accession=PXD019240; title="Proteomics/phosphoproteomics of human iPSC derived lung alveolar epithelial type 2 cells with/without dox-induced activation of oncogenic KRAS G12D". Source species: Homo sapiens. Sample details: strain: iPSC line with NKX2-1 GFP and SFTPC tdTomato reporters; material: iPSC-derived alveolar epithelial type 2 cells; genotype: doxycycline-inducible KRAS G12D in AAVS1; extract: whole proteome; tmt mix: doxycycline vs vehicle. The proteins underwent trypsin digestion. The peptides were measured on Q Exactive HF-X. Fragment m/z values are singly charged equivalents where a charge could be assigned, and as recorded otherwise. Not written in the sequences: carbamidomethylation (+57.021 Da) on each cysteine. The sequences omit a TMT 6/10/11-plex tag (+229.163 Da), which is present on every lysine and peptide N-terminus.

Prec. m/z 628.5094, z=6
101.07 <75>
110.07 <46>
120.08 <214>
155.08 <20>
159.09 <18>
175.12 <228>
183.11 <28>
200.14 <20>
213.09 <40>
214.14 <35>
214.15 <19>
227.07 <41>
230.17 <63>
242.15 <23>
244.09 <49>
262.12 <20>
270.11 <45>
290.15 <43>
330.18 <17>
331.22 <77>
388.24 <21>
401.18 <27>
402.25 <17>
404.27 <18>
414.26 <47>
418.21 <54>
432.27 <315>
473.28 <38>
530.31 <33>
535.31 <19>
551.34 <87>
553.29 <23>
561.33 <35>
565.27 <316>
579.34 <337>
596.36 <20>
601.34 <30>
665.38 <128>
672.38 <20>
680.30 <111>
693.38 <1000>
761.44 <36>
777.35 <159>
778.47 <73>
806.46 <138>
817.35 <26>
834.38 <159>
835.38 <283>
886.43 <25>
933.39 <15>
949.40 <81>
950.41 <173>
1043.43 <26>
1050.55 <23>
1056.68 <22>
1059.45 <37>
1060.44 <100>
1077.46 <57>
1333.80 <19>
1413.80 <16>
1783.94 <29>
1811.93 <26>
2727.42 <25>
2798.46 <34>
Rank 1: EHGAFDAVKCTHWAEGGKGALALAQAVQR (good)
Modified residues: only the fixed ones
Elemental formula: C158[13C]12H268N45[15N]3O46S
Mass error: -0.4 ppm
Explained intensity: 17%
Backbone bonds with an ion: 9 of 28
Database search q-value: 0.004
Protein match: C-1-tetrahydrofolate synthase, cytoplasmic (MTHFD1, P11586)
Residues: 776-804
Precursor neutral mass: 3765.013 Da
Annotation:
101.07 <75> immonium Q
110.07 <46> immonium H
120.08 <214> immonium F
155.08 <20> ?
159.09 <18> immonium W
175.12 <228> y1
183.11 <28> ?
200.14 <20> ?
213.09 <40> ?
214.14 <35> ?
214.15 <19> ?
227.07 <41> ?
230.17 <63> cleaved tag
242.15 <23> ?
244.09 <49> ?
262.12 <20> ?
270.11 <45> ?
290.15 <43> ?
330.18 <17> ?
331.22 <77> a1
388.24 <21> ?
401.18 <27> ?
402.25 <17> y3
404.27 <18> ?
414.26 <47> ?
418.21 <54> ?
432.27 <315> ?
473.28 <38> y4
530.31 <33> ?
535.31 <19> ?
551.34 <87> ?
553.29 <23> b3
561.33 <35> ?
565.27 <316> ?
579.34 <337> ?
596.36 <20> ?
601.34 <30> y5
665.38 <128> ?
672.38 <20> y6
680.30 <111> ?
693.38 <1000> ?
761.44 <36> ?
777.35 <159> ?
778.47 <73> ?
806.46 <138> ?
817.35 <26> ?
834.38 <159> ?
835.38 <283> ?
886.43 <25> b6
933.39 <15> ?
949.40 <81> ?
950.41 <173> ?
1043.43 <26> ?
1050.55 <23> ?
1056.68 <22> ?
1059.45 <37> ?
1060.44 <100> ?
1077.46 <57> ?
1333.80 <19> ?
1413.80 <16> b9
1783.94 <29> a12
1811.93 <26> b12
2727.42 <25> ?
2798.46 <34> ?